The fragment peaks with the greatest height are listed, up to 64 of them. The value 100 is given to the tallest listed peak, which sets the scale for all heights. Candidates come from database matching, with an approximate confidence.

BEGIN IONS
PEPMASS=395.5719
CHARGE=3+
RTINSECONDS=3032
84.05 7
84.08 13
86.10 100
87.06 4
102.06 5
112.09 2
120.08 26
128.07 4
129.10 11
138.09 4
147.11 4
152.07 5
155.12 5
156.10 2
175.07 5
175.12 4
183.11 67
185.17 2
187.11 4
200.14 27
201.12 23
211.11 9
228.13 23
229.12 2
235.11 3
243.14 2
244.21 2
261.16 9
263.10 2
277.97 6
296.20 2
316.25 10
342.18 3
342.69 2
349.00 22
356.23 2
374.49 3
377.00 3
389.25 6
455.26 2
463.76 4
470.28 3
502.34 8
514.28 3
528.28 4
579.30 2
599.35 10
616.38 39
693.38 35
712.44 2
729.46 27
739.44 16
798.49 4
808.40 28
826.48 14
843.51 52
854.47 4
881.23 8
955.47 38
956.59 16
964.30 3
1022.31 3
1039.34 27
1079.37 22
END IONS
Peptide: EVININLKNK
ID confidence: confident, 99%
Alternatives: none close
Mods: none | Mass error: +1.2 ppm | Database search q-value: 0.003 | Protein match: Glutathione S-transferase omega-1 (GSTO1, P78417) | Protein positions: 50-59 | Measured neutral mass: 1183.694 Da
What each peak is:
147.11 y1
261.16 y2
389.25 y3
502.34 y4
616.38 y5
729.46 y6
843.51 y7
956.59 y8
229.12 b2
129.10 y1-H2O
243.14 y2-H2O
599.35 y5-NH3
712.44 y6-NH3
826.48 y7-NH3
470.28 y8-NH3++
211.11 b2-H2O
102.06 a1
201.12 a2
200.14 int IN-CO
228.13 int IN
342.18 int NIN
356.23 int NLK
455.26 int ININ
84.05 Imm-E-H2O
84.08 Imm-K-NH3
86.10 Imm-L/I
87.06 Imm-N

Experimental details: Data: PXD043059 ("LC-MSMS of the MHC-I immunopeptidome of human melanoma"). The sample was taken from Homo sapiens. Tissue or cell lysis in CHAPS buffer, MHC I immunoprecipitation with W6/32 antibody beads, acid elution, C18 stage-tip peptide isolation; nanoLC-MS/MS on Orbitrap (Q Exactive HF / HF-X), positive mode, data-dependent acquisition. Experimental condition: extract: MHC class I immunoprecipitated peptides. Prep note: protease digestion skipped.